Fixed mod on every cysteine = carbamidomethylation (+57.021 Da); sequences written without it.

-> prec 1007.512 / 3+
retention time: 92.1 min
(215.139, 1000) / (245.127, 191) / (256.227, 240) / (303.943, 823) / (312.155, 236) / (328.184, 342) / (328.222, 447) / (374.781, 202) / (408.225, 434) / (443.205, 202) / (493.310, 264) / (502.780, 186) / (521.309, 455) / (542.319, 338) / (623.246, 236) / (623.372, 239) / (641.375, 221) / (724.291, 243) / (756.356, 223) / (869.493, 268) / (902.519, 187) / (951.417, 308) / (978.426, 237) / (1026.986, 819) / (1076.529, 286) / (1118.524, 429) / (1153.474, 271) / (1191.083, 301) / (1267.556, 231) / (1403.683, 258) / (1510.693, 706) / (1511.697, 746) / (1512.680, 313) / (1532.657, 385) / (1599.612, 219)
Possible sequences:
  TIIVDVLDVPGPVGIPFLSDNLTNDSCK and a sodium ion in place of a proton (+21.982 Da), position not fixed by the fragments | 40%
  none of these | 60%
Neutral mass: 3019.514 Da
Peak labels:
y5: 623.246
y6: 724.291
y8: 951.417
y13: 1532.657
y19^2+: 1026.986
y20^2+: 1076.529
y26^2+: 1403.683
b2: 215.139
b3: 328.222
b5: 542.319
b6: 641.375
b8: 869.493
b6-H2O: 623.372
int(PF): 245.127
int(DVP): 312.155
int(IVD): 328.184
int(PGPVG): 408.225
int(PGPVGI): 521.309

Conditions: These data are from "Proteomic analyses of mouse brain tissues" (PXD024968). The sample originates from Mus musculus. Digestion was done with trypsin. Instrument: Q Exactive HF; fragmentation: HCD.